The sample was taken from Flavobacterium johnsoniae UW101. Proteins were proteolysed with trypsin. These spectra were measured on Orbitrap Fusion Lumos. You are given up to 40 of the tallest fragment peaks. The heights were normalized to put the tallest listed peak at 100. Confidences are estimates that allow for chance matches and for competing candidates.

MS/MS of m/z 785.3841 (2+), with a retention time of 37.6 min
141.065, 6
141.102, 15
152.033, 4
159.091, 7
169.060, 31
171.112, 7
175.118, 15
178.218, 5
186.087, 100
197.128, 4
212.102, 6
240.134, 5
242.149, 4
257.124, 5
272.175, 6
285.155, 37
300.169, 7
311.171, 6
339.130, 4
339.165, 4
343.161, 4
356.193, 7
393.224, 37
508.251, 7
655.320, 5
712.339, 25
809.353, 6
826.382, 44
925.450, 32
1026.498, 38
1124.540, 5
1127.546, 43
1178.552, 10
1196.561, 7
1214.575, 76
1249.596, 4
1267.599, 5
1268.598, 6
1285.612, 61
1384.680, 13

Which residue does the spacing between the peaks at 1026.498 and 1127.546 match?
The residue mass of threonine (T) is 101.048, which matches the gap of 101.048.

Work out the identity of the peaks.
y1 +R 175.118, y3 +AF 393.224, y4 +D 508.251, y5 +F 655.320, y6 +G 712.339, y7 +N 826.382, y8 +V 925.450, y9 +T 1026.498, y10 +T 1127.546, y11 +S 1214.575, y12 +A 1285.612, y13 +V 1384.680, b2 +GQ 186.087, b3 +V 285.155, b4 +A 356.193, y7-NH3 809.353, y11-H2O 1196.561, y12-H2O 1267.599, y12-NH3 1268.598, b2-NH3 169.060, b4-NH3 339.165, internal-VA 171.112

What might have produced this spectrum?
GQVASTTVNGFDAFR
Match probability: 99%

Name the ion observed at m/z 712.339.
The identity of the m/z 712.339 peak is y6: the last 6 residues (GFDAFR), charge 1+.

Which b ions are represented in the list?
b2, b3 and b4.

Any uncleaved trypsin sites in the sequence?
No missed cleavages.

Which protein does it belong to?
Organic solvent tolerance protein OstA-like protein (Fjoh_4586, A5FB33), residues 553 to 567.